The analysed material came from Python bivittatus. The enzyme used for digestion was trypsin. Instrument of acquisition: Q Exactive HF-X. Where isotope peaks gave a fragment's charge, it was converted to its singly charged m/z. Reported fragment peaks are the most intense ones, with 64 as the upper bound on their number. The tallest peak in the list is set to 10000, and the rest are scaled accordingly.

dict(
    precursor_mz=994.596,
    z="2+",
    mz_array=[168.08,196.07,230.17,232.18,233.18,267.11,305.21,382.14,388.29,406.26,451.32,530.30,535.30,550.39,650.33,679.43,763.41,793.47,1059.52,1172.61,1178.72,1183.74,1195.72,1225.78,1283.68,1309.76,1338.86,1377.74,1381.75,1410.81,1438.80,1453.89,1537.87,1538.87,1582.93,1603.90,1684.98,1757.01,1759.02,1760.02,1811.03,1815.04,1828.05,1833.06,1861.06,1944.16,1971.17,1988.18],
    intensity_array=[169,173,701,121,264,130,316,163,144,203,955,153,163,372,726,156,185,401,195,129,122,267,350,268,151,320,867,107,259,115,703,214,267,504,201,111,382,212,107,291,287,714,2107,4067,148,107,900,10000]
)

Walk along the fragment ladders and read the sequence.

Taking the precursor at m/z 994.596 with its charge of 2+, we get a neutral mass of 1987.177 Da.

y ions: C-terminus first, starting mass water plus a proton (19.018):
y1 451.32: +432.30 = K(+304.21)
y2 550.39: +99.07 = V
y3 679.43: +129.04 = E
y4 793.47: +114.04 = N
y5 1225.78: +432.31 = K(+304.21)
y6 1338.86: +113.08 = L/I
y7 1453.89: +115.03 = D
y8 1582.93: +129.04 = E
Gap between the last y ion and the whole peptide (MH+): 405.25 = T with the terminal +304.21

b fragments, read from the N-terminus, starting with one proton (1.007):
b1 406.26: +405.25 = T with the terminal +304.21
b2 535.30: +129.04 = E
b3 650.33: +115.03 = D
b4 763.41: +113.08 = L/I
b5 1195.72: +432.31 = K(+304.21)
b6 1309.76: +114.04 = N
b7 1438.80: +129.04 = E
b8 1537.87: +99.07 = V
Delta mass, final b ion to full peptide (MH+ minus water): 432.30 = K(+304.21)

For the matched peptide, (+304.21)-TEDLK(+304.21)NEVK(+304.21), the calculated mass is 1987.177 Da. The masses do not tell L from I, so that choice is not read from the ladders.

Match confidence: confident, 99%
Identified fragments:
cleaved tag: 305.21
b1: 406.26
y1: 451.32
b2: 535.30
y2: 550.39
b3: 650.33
y3: 679.43
b4: 763.41
y4: 793.47
b5: 1195.72
y5: 1225.78
b6: 1309.76
y6: 1338.86
a7: 1410.81
b7: 1438.80
y7: 1453.89
b8: 1537.87
y8: 1582.93
p: 1988.18